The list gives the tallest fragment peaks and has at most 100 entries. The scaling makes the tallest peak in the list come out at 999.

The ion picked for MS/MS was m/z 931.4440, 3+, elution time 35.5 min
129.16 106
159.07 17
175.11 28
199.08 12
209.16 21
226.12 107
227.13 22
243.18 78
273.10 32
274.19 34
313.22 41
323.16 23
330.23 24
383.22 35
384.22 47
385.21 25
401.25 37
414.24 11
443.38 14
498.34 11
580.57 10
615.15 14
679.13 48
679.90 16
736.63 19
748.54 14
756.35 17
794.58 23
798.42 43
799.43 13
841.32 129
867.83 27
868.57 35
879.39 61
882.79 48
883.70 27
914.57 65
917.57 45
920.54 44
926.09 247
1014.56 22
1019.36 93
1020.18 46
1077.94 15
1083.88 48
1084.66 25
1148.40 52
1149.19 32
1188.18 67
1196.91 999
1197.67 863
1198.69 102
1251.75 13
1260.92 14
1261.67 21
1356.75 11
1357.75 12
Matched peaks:
* 175.11 = y1 +R
* 1356.75 = y12
* 679.13 = y12++
* 1019.36 = y18++
* 1196.91 = y21++ +PEE
* 159.07 = b2 +AS
* 273.10 = b3 +N
* 401.25 = b4 +K
* 756.35 = b7 +PEE
* 383.22 = b4-H2O
* 384.22 = b4-NH3
* 1357.75 = y12 isotope
Plausible peptides:
1. ASNKPEESSVYEDENSVASMPRPLR	99%
PTMs: none
Formula: C116H186N34O44S
Monoisotopic mass: 2791.3083 Da
Precursor mass error: +0.7 ppm
Bonds covered: 6 of 24
Protein: Protein Shroom4 (Shroom4, Q1W617)
Residues: 1021-1045
Measured neutral mass: 2791.310 Da

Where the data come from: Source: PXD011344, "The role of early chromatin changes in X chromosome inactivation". Organism of origin: Mus musculus. Conditions of this sample: strain: TX1072 female embryonic stem cell line or derived clone; material: embryonic stem cell nuclear extract; extract: anti-FLAG immunoprecipitation, on-bead digest. The digestion used trypsin. Note that the data were acquired on Orbitrap Fusion with HCD fragmentation. Expect fragment mass errors of up to 0.5 m/z.